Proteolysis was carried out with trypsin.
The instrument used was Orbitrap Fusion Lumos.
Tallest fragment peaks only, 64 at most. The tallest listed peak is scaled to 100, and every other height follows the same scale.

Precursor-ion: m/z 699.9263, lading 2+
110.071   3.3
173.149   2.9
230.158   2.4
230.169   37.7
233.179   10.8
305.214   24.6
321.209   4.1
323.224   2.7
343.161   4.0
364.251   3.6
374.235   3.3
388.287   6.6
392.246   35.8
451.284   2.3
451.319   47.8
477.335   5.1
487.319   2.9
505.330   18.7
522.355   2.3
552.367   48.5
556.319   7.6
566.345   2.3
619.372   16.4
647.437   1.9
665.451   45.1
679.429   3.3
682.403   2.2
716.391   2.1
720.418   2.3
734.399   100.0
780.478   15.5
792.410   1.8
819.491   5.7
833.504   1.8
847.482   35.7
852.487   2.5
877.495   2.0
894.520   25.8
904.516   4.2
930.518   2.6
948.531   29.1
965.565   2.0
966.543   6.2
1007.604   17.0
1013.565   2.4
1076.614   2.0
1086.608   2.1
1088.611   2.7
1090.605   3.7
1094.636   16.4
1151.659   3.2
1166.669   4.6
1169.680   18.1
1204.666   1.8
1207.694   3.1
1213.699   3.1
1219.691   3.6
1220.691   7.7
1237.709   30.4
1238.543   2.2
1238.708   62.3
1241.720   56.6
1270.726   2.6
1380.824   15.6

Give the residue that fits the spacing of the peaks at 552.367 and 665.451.
The gap is 113.084, which matches leucine or isoleucine (L/I), residue mass 113.084.

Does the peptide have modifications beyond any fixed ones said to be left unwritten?
Yes, a TMTpro tag on the N-terminus and a TMTpro tag on K7.

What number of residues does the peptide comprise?
The peptide has 7 residues.

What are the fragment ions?
mz,ion
451.319,y1 +K(+304.21)
552.367,y2 +T
665.451,y3 +I
780.478,y4 +D
894.520,y5 +N
1007.604,y6 +L
392.246,b1 +(+304.21)-S
505.330,b2 +L
619.372,b3 +N
734.399,b4 +D
847.482,b5 +I
948.531,b6 +T
647.437,y3-H2O
877.495,y5-NH3
487.319,b2-H2O
716.391,b4-H2O
930.518,b6-H2O
364.251,a1
477.335,a2
819.491,a5
343.161,internal LND
305.214,tag ion

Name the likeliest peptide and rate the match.
(+304.21)-SLNDITK(+304.21)
Certainty: 0.99

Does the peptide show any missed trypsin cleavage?
No.